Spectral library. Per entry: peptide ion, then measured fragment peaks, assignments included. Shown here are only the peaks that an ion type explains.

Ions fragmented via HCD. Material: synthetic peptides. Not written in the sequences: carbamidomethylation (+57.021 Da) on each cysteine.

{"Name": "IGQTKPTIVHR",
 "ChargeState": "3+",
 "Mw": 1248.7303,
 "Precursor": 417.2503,
 "mz": [143.118, 171.113, 175.119, 186.087, 206.127, 230.150, 287.135, 299.170, 312.177, 360.549, 361.719, 379.556, 411.247, 425.766, 476.290, 524.329, 531.314, 531.810, 540.320, 559.825, 560.321, 568.830, 625.377, 722.430, 726.414, 839.497],
 "rel": [2, 7, 3, 2, 2, 5, 2, 2, 5, 2, 5, 3, 15, 3, 7, 3, 9, 15, 11, 6, 11, 100, 2, 16, 3, 2],
 "assignment": ["a2", "b2", "y1", "int. GQ", "y3++", "int. TK", "int. GQT", "b3", "y2", "y9+++", "y6++", "y10+++", "y3", "y7++", "y8++", "y4", "y9-H2O++", "y9-NH3++", "y9++", "y10-H2O++", "y10-NH3++", "y10++", "prec++", "y6", "b7", "b8"]}
Posterior probability: 0.99